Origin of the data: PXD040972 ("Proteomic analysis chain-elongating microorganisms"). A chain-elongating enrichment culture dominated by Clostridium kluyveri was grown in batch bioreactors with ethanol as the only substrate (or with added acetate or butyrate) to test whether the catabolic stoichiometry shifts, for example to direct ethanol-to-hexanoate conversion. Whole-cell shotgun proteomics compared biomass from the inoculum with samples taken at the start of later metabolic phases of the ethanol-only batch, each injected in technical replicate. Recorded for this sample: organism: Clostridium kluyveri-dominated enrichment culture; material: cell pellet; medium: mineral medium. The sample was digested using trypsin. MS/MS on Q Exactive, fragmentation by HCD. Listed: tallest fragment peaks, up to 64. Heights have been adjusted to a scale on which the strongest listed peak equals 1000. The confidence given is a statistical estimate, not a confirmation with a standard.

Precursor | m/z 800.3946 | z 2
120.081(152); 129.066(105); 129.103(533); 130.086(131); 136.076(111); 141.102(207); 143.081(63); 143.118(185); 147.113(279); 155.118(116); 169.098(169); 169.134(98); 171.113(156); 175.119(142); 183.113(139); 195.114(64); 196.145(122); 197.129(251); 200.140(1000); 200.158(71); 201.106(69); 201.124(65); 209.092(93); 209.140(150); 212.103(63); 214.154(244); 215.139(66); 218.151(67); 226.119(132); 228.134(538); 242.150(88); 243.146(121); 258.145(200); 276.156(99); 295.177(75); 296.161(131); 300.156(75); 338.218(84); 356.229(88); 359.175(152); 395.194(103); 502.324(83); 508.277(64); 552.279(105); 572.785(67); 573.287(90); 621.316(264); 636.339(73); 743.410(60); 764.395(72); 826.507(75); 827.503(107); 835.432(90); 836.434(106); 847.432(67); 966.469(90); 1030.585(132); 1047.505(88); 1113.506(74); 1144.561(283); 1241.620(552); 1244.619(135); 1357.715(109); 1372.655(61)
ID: NIMPPAEIQQAMEK
Match probability: 99%
Molecular formula: C68H114N18O22S2 | Calculated mass: 1598.7796 Da | Precursor error: -3.1 ppm | Explained intensity: 48% | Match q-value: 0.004 | Neutral mass: 1598.775 Da
Explained peaks:
mz,ion
129.103,y1-H2O
130.086,y1-NH3
147.113,y1
200.140,a2
228.134,b2
258.145,y2-H2O
276.156,y2
359.175,b3
395.194,internal-PPAE
508.277,internal-PPAEI
572.785,y10++
573.287,y10++ isotope
621.316,y11++
636.339,internal-PPAEIQ
847.432,y7
1047.505,y9
1144.561,y10
1241.620,y11
1372.655,y12